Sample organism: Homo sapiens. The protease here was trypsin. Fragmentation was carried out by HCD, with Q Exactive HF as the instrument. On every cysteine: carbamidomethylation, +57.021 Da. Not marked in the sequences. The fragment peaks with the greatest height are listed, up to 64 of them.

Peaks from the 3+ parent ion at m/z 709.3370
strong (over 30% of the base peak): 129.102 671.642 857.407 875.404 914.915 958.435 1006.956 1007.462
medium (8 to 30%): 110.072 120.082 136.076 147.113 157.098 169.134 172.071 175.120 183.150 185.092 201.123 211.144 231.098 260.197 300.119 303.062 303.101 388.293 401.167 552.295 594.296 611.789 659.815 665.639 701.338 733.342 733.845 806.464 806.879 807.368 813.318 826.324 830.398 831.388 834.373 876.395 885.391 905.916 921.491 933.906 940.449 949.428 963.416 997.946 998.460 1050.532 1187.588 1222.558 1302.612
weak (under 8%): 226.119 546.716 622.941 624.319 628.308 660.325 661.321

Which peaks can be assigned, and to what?
y1: 147.113
y2: 260.197
y3: 388.293
y7: 806.464
y8: 921.491
y9: 1050.532
y10: 1187.588
y10^2: 594.296
y11: 1302.612
y12^2: 733.342
y13^2: 806.879
y14^2: 857.407
y15^2: 914.915
y16^2: 958.435
y17^2: 1006.956
y17^3: 671.642
b2: 211.144
b6: 661.321
b16^2: 933.906
y1-H2O: 129.102
y15-H2O^2: 905.916
y16-H2O^2: 949.428
y17-H2O^2: 997.946
a2: 183.150
PS-CO internal: 157.098
PS internal: 185.092
PSD internal: 300.119
PSDT internal: 401.167
immonium H: 110.072
immonium F: 120.082
immonium Y: 136.076
y12^2 iso1: 733.845
y17^2 iso1: 1007.462

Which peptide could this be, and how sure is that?
IPSDTFYDHEDTTTDKLK (99%)